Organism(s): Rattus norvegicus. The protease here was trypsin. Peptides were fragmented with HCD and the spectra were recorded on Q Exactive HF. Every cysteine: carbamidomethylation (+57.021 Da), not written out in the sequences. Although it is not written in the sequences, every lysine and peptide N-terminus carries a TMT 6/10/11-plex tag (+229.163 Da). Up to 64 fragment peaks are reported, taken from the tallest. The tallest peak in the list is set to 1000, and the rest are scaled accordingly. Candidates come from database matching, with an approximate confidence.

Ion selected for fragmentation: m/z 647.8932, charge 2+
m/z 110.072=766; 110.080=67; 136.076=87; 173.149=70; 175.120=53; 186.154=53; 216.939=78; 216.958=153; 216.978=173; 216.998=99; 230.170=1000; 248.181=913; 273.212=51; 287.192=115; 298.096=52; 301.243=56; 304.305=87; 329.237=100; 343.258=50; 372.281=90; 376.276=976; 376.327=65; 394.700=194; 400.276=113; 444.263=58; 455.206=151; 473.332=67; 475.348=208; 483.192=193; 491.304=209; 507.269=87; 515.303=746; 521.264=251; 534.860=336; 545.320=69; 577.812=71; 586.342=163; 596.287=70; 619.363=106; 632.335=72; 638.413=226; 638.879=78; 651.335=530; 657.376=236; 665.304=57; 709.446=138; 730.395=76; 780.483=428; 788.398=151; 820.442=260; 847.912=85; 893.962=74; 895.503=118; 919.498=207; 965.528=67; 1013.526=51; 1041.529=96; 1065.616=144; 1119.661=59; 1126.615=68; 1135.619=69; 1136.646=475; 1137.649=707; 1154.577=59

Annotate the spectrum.
cleaved tag at 230.17 | y1 at 376.28 | b3 at 515.30 | y5 at 780.48 | b6 at 820.44 | b5 at 657.38 | y3 at 638.41 | y2 at 475.35 | b4 at 586.34 | y4 at 709.45 | y6 at 895.50 | b1 at 287.19 | b2 at 400.28 | a2 at 372.28 | immonium Y at 136.08

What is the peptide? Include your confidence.
GLDAAYVK
Reliability: confident, 99%

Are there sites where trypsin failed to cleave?
No, none.

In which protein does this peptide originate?
CD99 antigen-like protein 2 (Cd99l2, Q8R1R5), residues 195 to 202.

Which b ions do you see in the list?
b1, b2, b3, b4, b5 and b6.

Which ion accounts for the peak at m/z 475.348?
m/z 475.348 is labelled y2, which refers to the last 2 residues (VK), charge 1+.